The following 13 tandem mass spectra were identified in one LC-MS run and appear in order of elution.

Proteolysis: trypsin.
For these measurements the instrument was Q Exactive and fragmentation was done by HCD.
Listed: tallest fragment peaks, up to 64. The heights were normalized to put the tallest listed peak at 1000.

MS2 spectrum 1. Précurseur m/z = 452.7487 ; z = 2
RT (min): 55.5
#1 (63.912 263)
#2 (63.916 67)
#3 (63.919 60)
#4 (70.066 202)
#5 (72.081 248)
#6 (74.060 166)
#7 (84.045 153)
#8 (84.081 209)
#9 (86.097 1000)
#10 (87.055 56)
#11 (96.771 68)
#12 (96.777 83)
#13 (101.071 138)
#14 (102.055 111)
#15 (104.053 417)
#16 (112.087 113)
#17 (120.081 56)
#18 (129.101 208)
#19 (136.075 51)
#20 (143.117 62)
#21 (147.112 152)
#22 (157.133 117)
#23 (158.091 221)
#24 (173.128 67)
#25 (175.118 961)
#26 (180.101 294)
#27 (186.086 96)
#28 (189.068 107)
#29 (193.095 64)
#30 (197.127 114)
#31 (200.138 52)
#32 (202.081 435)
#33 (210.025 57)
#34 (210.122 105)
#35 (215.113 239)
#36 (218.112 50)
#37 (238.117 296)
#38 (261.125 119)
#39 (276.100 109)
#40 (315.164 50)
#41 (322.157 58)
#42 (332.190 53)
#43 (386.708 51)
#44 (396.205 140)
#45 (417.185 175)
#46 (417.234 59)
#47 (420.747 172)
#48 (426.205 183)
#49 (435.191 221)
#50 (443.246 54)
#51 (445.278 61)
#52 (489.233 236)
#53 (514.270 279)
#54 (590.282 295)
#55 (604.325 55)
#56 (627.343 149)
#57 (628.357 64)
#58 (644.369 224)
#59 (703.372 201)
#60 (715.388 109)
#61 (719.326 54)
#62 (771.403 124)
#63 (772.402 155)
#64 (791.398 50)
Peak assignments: 84.045 = immonium Q-NH3 | 84.081 = immonium K-NH3 | 86.097 = immonium L/I | 87.055 = immonium N | 101.071 = immonium Q | 104.053 = immonium M | 129.101 = y1-H2O | 147.112 = y1 | 197.127 = b2-CH4SO | 200.138 = y2-H2O | 261.125 = b2 | 315.164 = y3-NH3 | 332.190 = y3 | 396.205 = y7^2 | 420.747 = parent-CH4SO^2 | 445.278 = y4 | 627.343 = y6-NH3 | 644.369 = y6 | 791.398 = y7
ID: IM(ox)QAINAK (secure)
Measured neutral mass: 903.483 Da

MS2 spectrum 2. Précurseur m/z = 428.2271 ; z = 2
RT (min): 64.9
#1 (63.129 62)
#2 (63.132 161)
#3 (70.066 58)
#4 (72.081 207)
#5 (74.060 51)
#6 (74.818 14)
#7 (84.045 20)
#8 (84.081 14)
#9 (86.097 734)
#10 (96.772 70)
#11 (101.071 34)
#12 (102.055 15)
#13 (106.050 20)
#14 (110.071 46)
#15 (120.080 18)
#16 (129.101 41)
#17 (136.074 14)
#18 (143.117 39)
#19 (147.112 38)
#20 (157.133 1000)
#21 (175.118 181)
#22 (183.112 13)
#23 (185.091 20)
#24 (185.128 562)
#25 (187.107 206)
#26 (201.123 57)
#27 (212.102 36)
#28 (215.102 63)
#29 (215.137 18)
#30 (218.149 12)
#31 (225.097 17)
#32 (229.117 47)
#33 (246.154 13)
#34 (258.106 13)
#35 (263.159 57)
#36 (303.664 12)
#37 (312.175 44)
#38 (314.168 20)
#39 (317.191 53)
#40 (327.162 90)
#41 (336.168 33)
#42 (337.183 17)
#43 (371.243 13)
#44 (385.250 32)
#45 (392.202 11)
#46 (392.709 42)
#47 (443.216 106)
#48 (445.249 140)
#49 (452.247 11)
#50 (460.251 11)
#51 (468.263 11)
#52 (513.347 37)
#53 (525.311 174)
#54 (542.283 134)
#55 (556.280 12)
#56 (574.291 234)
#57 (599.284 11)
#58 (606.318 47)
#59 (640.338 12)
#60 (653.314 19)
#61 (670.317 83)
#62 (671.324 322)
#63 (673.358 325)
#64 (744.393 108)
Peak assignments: 72.081 = immonium V | 84.045 = immonium E-H2O | 86.097 = immonium L/I | 102.055 = immonium E | 110.071 = immonium H | 157.133 = a2 | 175.118 = y1 | 185.128 = b2 | 201.123 = int(EV-CO) | 229.117 = int(EV) | 312.175 = y2 | 314.168 = b3 | 327.162 = y5-H2O^2 | 336.168 = y5^2 | 392.709 = y6^2 | 443.216 = y3 | 542.283 = y4 | 653.314 = y5-H2O | 671.324 = y5
ID: AIEVMHR (secure)
Measured neutral mass: 854.440 Da

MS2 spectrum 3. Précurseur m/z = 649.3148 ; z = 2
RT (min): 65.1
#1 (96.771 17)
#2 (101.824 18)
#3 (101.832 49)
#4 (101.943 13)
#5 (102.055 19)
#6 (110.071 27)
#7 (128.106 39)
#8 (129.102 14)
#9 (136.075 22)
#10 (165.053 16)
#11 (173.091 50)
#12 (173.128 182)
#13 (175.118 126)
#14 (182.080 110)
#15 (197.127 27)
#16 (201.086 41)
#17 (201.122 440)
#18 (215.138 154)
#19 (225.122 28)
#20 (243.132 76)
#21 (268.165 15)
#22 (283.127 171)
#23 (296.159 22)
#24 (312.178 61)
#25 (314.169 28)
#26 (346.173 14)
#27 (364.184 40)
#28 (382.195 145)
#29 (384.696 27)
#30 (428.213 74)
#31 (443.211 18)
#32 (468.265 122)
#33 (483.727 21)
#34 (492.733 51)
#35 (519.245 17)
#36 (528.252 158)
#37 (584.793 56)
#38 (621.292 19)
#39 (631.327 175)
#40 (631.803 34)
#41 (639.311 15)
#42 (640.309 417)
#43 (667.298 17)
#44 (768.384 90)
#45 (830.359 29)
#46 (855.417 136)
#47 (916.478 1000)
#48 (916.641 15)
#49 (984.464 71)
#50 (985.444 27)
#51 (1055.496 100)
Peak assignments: 102.055 = a1 | 110.071 = immonium H | 136.075 = immonium Y | 173.091 = int(AE-CO) | 175.118 = y1 | 201.086 = int(AE) | 215.138 = a2 | 225.122 = b2-H2O | 243.132 = b2 | 296.159 = b3-H2O | 312.178 = y2 | 314.169 = b3 | 384.696 = y6^2 | 428.213 = y7^2 | 443.211 = b4 | 468.265 = y4 | 483.727 = y8-H2O^2 | 492.733 = y8^2 | 519.245 = y9-H2O^2 | 528.252 = y9^2 | 584.793 = y10^2 | 631.327 = y5 | 639.311 = a6 | 640.309 = parent-H2O^2 | 667.298 = b6 | 768.384 = y6 | 830.359 = b7 | 855.417 = y7 | 984.464 = y8 | 1055.496 = y9
ID: ELAESHYGVHR (secure)
Measured neutral mass: 1296.615 Da

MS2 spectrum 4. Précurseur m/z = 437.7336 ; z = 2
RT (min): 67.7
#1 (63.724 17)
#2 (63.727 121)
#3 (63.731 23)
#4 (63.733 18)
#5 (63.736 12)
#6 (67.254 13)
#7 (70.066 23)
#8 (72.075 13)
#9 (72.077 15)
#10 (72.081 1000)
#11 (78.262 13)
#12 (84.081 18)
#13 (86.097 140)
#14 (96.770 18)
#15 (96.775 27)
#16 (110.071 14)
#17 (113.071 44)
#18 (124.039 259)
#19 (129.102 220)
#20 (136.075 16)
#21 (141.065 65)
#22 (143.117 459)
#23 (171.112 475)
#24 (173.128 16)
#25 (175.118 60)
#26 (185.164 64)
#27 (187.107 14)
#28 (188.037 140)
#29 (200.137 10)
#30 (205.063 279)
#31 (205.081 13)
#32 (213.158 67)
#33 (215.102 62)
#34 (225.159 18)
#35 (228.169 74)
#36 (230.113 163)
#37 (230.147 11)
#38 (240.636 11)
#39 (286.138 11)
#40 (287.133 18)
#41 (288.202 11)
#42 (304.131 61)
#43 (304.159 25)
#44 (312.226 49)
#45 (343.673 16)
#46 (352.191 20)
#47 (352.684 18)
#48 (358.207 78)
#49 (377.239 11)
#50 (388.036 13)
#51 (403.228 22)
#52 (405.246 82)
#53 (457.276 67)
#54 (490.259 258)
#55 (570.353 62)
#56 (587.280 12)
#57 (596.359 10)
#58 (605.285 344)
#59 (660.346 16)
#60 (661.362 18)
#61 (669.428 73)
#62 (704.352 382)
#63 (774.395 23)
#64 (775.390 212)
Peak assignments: 72.081 = immonium V | 143.117 = a2 | 171.112 = b2 | 175.118 = y1 | 187.107 = int(SV) | 215.102 = int(VD) | 286.138 = int(AVD) | 287.133 = y2-NH3 | 304.159 = y2 | 343.673 = y6-H2O^2 | 352.684 = y6^2 | 403.228 = y3 | 490.259 = y4 | 587.280 = y5-H2O | 605.285 = y5 | 704.352 = y6 | 775.390 = y7
ID: VAVDSVER (secure)
Measured neutral mass: 873.453 Da

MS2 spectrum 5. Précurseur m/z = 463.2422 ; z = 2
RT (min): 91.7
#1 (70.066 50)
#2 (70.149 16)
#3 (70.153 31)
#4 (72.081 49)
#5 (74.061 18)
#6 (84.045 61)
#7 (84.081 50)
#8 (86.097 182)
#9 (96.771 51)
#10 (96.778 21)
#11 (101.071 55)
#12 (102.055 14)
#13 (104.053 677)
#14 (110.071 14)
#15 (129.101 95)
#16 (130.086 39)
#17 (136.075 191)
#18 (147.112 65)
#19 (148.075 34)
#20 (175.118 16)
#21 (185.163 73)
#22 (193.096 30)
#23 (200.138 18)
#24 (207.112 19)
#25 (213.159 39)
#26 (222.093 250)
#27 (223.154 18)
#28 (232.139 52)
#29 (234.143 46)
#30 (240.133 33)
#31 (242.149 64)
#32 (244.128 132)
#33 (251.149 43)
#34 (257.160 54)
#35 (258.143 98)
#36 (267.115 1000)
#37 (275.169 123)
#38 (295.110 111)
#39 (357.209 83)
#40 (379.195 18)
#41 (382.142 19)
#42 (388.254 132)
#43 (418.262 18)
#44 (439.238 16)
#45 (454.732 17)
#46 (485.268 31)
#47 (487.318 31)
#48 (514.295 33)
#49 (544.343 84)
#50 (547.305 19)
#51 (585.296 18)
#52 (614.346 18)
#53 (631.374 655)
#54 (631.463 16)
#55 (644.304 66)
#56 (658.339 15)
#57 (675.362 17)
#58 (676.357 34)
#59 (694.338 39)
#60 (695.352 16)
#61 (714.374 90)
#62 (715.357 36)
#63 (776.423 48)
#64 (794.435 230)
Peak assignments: 72.081 = immonium V | 84.045 = immonium Q-NH3 | 84.081 = immonium K-NH3 | 86.097 = immonium L/I | 101.071 = immonium Q | 104.053 = immonium M | 129.101 = y1-H2O | 130.086 = y1-NH3 | 136.075 = immonium Y | 147.112 = y1 | 185.163 = int(VL-CO) | 213.159 = int(VL) | 242.149 = int(LQ) | 244.128 = int(SGV) | 257.160 = y2-H2O | 258.143 = y2-NH3 | 267.115 = a2 | 275.169 = y2 | 295.110 = b2 | 357.209 = int(SGVL) | 382.142 = b3 | 388.254 = y3 | 454.732 = parent-NH3^2 | 487.318 = y4 | 544.343 = y5 | 614.346 = y6-NH3 | 631.374 = y6 | 776.423 = y7-H2O | 794.435 = y7
ID: MYSGVLQK (secure)
Measured neutral mass: 924.470 Da

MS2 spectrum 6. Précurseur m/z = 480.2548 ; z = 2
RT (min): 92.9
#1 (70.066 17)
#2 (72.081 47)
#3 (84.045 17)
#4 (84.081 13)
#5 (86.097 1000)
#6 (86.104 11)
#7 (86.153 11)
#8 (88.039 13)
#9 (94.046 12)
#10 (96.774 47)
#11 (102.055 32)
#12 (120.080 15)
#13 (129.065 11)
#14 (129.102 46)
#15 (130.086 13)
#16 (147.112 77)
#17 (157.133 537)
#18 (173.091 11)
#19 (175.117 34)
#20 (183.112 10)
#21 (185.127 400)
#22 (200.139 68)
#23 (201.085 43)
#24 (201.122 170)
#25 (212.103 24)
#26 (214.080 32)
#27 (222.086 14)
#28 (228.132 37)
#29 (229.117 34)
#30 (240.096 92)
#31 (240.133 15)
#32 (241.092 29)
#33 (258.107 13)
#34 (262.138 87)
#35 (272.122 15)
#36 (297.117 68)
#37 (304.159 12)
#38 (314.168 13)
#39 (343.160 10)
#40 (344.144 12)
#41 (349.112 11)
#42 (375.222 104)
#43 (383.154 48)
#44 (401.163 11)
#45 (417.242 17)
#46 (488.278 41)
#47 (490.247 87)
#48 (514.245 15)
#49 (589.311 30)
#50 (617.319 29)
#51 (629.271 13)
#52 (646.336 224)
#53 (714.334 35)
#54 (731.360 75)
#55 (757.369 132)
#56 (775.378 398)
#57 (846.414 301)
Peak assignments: 72.081 = immonium V | 84.045 = immonium E-H2O | 84.081 = immonium K-NH3 | 86.097 = immonium L/I | 88.039 = immonium D | 102.055 = immonium E | 129.102 = y1-H2O | 130.086 = y1-NH3 | 147.112 = y1 | 157.133 = a2 | 173.091 = int(AE-CO) | 185.127 = b2 | 201.085 = int(AE) | 201.122 = int(DL-CO) | 229.117 = int(DL) | 240.096 = int(AEG-H2O) | 258.107 = int(AEG) | 262.138 = y2 | 272.122 = int(GVD) | 314.168 = b3 | 344.144 = int(DLD) | 375.222 = y3 | 401.163 = int(EGVD) | 490.247 = y4 | 589.311 = y5 | 646.336 = y6 | 757.369 = y7-H2O | 775.378 = y7 | 846.414 = y8
ID: LAEGVDLDK (secure)
Measured neutral mass: 958.495 Da

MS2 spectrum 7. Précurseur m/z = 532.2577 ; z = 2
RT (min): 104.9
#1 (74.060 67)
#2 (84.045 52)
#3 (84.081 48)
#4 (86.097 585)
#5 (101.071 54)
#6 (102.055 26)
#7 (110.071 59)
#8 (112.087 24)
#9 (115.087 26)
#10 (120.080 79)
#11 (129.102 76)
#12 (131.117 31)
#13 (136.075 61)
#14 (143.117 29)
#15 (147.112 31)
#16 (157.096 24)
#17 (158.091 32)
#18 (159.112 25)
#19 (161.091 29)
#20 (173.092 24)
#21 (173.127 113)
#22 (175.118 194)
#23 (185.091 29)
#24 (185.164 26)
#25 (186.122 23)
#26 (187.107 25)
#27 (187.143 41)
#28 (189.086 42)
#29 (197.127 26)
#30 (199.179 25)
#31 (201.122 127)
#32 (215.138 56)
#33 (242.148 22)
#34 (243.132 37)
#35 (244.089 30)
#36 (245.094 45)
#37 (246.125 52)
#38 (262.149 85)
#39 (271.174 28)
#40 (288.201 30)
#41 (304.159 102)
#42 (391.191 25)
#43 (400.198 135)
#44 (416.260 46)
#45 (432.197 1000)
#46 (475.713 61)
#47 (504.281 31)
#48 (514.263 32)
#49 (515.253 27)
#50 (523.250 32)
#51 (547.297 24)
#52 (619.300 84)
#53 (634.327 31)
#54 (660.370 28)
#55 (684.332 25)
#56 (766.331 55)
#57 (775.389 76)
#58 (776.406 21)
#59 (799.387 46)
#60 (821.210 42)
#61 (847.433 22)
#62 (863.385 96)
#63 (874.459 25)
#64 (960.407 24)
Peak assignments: 84.045 = immonium E-H2O | 86.097 = immonium L/I | 102.055 = immonium E | 112.087 = immonium R-NH3 | 157.096 = int(SP-CO) | 158.091 = y1-NH3 | 173.127 = a2 | 175.118 = y1 | 185.091 = int(SP) | 201.122 = b2 | 215.138 = int(LE-CO) | 243.132 = int(LE) | 245.094 = int(PM(ox)) | 262.149 = y2 | 391.191 = y3 | 400.198 = y7-CH4SO^2 | 432.197 = y7^2 | 475.713 = y8^2 | 523.250 = parent-H2O^2 | 619.300 = y5 | 766.331 = y6 | 799.387 = y7-CH4SO | 863.385 = y7
ID: LSPM(ox)DLESR (secure)
Measured neutral mass: 1062.501 Da

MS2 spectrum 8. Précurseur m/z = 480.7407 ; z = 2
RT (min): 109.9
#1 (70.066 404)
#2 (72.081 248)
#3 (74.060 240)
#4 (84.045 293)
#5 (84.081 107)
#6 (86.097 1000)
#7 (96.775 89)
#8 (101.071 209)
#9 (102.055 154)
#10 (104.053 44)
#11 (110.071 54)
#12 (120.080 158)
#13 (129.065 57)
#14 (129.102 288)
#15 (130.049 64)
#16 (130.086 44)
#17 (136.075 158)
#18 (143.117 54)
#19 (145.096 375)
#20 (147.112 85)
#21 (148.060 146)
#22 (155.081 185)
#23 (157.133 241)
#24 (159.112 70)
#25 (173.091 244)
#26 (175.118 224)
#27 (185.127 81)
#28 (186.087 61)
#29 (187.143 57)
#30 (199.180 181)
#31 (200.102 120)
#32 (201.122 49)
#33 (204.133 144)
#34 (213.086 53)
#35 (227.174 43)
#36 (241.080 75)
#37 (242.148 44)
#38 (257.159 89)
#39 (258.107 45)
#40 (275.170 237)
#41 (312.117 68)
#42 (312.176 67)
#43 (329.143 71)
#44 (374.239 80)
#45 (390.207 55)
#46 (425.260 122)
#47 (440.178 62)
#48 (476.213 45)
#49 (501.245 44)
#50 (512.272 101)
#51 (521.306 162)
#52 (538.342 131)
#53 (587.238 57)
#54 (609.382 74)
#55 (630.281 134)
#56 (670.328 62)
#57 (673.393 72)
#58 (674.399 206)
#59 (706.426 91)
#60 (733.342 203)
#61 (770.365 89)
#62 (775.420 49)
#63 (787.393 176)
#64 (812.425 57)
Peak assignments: 72.081 = immonium V | 84.045 = a1 | 84.081 = immonium K-NH3 | 101.071 = immonium Q | 102.055 = immonium E | 120.080 = immonium F | 129.102 = y1-H2O | 130.086 = y1-NH3 | 147.112 = y1 | 204.133 = y2 | 213.086 = a2 | 241.080 = b2 | 257.159 = y3-H2O | 275.170 = y3 | 312.117 = b3 | 329.143 = int(EAQ) | 374.239 = y4 | 440.178 = b4 | 476.213 = int(EAQF) | 521.306 = y5 | 587.238 = b5
ID: (pyro)-QEAQFVAGK (secure)
Measured neutral mass: 959.467 Da

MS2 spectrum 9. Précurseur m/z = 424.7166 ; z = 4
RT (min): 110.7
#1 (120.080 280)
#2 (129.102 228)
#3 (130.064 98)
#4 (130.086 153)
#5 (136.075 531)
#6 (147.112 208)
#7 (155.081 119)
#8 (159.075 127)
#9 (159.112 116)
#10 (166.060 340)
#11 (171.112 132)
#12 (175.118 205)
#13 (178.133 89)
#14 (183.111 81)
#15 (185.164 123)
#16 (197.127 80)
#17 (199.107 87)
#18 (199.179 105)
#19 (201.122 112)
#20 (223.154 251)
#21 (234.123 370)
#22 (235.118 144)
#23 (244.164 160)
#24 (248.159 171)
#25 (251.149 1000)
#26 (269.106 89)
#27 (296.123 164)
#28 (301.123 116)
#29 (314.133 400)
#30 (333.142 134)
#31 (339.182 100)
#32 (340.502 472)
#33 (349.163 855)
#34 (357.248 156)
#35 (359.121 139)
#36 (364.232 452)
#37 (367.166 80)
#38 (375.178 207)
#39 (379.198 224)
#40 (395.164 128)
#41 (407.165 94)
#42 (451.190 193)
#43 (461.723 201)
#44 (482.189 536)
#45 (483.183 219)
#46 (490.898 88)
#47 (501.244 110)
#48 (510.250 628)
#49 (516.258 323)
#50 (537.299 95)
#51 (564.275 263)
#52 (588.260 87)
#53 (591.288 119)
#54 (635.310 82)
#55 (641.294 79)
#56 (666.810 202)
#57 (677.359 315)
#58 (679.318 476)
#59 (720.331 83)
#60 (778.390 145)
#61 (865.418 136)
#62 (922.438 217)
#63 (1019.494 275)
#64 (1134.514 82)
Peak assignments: 129.102 = y1-H2O | 130.086 = y1-NH3 | 136.075 = immonium Y | 147.112 = y1 | 199.179 = a2 | 248.159 = y2 | 296.123 = int(PTD-H2O) | 314.133 = int(PTD) | 339.182 = b6^2 | 340.502 = y9^3 | 364.232 = b3 | 379.198 = y3 | 451.190 = int(HPTD) | 461.723 = y8^2 | 501.244 = y9-H2O^2 | 510.250 = y9^2 | 516.258 = y4 | 666.810 = y12^2 | 677.359 = b6 | 679.318 = y5 | 778.390 = y6 | 865.418 = y7 | 922.438 = y8 | 1019.494 = y9 | 1134.514 = y10
ID: ILHPTDPGSVYHMTK (probable)
Measured neutral mass: 1694.837 Da

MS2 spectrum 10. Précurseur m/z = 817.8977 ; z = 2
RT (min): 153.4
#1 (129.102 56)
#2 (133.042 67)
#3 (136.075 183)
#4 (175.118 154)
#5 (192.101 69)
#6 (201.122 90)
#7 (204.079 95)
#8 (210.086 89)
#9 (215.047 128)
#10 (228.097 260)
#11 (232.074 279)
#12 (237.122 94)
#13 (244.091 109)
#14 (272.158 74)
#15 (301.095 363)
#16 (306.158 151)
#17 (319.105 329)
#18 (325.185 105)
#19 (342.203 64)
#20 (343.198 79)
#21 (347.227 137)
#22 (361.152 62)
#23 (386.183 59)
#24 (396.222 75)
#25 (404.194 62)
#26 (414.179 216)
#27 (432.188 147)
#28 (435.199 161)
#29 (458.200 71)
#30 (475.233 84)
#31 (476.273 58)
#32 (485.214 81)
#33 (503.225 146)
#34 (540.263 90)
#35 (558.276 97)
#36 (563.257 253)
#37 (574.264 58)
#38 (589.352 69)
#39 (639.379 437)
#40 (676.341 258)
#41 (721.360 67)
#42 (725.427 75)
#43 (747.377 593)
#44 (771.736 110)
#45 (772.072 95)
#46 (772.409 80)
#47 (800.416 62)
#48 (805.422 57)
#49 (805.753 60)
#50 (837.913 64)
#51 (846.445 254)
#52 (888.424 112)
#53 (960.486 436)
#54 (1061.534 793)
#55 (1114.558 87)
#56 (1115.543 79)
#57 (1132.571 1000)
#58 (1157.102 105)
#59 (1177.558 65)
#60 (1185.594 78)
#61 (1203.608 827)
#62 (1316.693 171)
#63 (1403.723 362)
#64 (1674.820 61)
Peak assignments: 133.042 = immonium C(cam) | 175.118 = y1 | 201.122 = int(SL) | 204.079 = a2 | 232.074 = b2 | 272.158 = int(SLA) | 301.095 = b3-H2O | 306.158 = y2 | 319.105 = b3 | 343.198 = int(SLAA) | 361.152 = int(C(cam)SL) | 404.194 = a4 | 414.179 = b4-H2O | 432.188 = b4 | 435.199 = y3 | 475.233 = a5 | 485.214 = b5-H2O | 503.225 = b5 | 558.276 = y10-NH3^2 | 563.257 = y4 | 574.264 = b6 | 676.341 = y5 | 747.377 = y6 | 846.445 = y7 | 888.424 = b9 | 960.486 = y8 | 1061.534 = y9 | 1114.558 = y10-H2O | 1115.543 = y10-NH3 | 1132.571 = y10 | 1185.594 = y11-H2O | 1203.608 = y11 | 1316.693 = y12 | 1403.723 = y13
ID: AC(cam)SLAATNVALQEMR (secure)
Measured neutral mass: 1633.781 Da

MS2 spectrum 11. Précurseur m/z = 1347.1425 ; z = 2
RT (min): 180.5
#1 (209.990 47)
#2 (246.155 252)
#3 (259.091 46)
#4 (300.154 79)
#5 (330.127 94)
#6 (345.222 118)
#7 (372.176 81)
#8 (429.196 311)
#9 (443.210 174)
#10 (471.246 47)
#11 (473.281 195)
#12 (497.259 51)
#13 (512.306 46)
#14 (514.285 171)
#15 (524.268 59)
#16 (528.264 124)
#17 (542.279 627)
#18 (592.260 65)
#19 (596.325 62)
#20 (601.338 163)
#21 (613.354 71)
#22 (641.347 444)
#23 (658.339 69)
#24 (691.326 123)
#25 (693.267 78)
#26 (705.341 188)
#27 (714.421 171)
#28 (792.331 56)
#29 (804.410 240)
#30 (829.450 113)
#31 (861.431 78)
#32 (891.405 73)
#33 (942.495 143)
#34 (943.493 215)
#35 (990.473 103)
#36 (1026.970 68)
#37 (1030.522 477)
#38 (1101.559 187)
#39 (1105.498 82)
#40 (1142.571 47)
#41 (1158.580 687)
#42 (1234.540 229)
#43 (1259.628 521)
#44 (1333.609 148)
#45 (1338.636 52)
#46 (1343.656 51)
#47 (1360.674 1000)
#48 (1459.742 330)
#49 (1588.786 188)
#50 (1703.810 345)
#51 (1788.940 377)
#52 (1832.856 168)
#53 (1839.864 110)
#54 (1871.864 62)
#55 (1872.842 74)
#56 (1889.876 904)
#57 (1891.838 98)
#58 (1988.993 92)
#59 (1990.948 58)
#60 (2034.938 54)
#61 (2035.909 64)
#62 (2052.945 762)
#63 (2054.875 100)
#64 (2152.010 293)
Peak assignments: 246.155 = y2 | 259.091 = int(EE) | 300.154 = b3 | 330.127 = int(AEE) | 345.222 = y3 | 372.176 = int(EEI) | 429.196 = b4 | 443.210 = int(AEEI) | 473.281 = y4 | 514.285 = a5 | 524.268 = b5-H2O | 542.279 = b5 | 601.338 = y5 | 613.354 = a6 | 641.347 = b6 | 714.421 = y6 | 804.410 = b7 | 829.450 = y7 | 861.431 = b8 | 943.493 = y8 | 990.473 = b9 | 1026.970 = y19^2 | 1030.522 = y9 | 1101.559 = y10 | 1105.498 = b10 | 1158.580 = y11 | 1234.540 = b11 | 1259.628 = y12 | 1333.609 = b12 | 1338.636 = parent-NH3^2 | 1343.656 = y13-NH3 | 1360.674 = y13 | 1459.742 = y14 | 1588.786 = y15 | 1703.810 = y16 | 1832.856 = y17 | 1871.864 = y18-H2O | 1872.842 = y18-NH3 | 1889.876 = y18 | 2034.938 = y19-H2O | 2035.909 = y19-NH3 | 2052.945 = y19 | 2152.010 = y20
ID: VAEEIVYGEDEVTTGASNDLQQVAR (secure)
Measured neutral mass: 2692.270 Da

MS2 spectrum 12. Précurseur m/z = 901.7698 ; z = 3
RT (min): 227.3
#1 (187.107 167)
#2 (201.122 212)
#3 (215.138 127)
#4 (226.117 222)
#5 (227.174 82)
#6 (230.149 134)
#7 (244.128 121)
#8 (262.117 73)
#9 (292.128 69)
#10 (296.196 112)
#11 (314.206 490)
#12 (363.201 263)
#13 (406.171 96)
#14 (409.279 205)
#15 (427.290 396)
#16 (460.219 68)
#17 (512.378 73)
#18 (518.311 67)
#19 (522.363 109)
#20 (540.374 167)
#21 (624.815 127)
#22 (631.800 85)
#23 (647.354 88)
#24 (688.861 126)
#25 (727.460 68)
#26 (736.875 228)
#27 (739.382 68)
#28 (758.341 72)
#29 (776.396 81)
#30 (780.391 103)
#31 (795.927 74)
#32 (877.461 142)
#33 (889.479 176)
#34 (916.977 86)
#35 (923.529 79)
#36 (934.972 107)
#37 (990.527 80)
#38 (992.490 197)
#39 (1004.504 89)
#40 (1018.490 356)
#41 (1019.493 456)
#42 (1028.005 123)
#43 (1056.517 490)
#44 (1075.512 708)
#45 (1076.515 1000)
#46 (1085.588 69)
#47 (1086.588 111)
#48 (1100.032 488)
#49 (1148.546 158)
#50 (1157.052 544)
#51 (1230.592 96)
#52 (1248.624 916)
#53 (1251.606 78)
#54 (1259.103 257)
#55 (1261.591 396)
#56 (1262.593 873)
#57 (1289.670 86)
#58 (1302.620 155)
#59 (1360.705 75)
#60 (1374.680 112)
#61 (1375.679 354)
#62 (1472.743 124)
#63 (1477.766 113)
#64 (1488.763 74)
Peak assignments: 187.107 = b2 | 215.138 = int(LT) | 226.117 = b3-H2O | 230.149 = int(TK) | 244.128 = b3 | 262.117 = int(FN) | 292.128 = int(SGF) | 406.171 = int(SGFN) | 518.311 = y4 | 624.815 = y10^2 | 647.354 = y5 | 688.861 = y11^2 | 739.382 = y12^2 | 776.396 = y6 | 795.927 = y13^2 | 877.461 = y14^2 | 889.479 = y7 | 934.972 = y15^2 | 992.490 = y16^2 | 1004.504 = y8 | 1019.493 = y17-NH3^2 | 1028.005 = y17^2 | 1056.517 = y18^2 | 1100.032 = y19^2 | 1148.546 = y20-NH3^2 | 1157.052 = y20^2 | 1230.592 = y21^2 | 1248.624 = y10 | 1259.103 = y22^2 | 1302.620 = y23^2 | 1477.766 = y12
ID: VSGFNSGADDYLTKPFDLEELMVR (secure)
Measured neutral mass: 2702.288 Da

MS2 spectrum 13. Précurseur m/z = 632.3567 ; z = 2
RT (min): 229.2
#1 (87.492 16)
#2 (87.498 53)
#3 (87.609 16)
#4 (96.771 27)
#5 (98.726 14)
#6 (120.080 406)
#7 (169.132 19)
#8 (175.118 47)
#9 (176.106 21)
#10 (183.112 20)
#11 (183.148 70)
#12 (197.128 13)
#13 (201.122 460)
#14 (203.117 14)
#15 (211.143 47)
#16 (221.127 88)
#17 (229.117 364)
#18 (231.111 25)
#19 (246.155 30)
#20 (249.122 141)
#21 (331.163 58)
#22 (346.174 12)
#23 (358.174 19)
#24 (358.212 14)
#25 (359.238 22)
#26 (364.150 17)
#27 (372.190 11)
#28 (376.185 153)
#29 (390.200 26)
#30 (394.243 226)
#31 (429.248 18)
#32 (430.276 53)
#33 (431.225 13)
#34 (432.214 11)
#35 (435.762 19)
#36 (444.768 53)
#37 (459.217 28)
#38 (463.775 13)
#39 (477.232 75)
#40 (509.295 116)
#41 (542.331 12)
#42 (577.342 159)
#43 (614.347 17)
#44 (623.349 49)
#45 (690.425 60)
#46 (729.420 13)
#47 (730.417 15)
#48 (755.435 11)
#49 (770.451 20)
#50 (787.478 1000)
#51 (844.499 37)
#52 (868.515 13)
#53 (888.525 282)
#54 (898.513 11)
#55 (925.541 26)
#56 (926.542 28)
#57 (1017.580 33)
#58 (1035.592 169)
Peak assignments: 120.080 = immonium F | 175.118 = y1 | 183.148 = int(PI-CO) | 201.122 = a2 | 211.143 = int(PI) | 221.127 = int(FT-CO) | 229.117 = b2 | 231.111 = int(FT-H2O) | 246.155 = y2 | 249.122 = int(FT) | 346.174 = int(FTP) | 358.174 = b3-H2O | 358.212 = int(PIF) | 359.238 = y3 | 376.185 = b3 | 394.243 = y7^2 | 429.248 = int(PIFA) | 430.276 = y4 | 435.762 = y8-H2O^2 | 444.768 = y8^2 | 459.217 = b4-H2O | 477.232 = b4 | 509.295 = y9-H2O^2 | 542.331 = int(PIFAI) | 577.342 = y5 | 623.349 = parent-H2O^2 | 690.425 = y6 | 770.451 = y7-NH3 | 787.478 = y7 | 888.525 = y8 | 1017.580 = y9-H2O | 1035.592 = y9
ID: DLFTPIFAIAR (secure)
Measured neutral mass: 1262.699 Da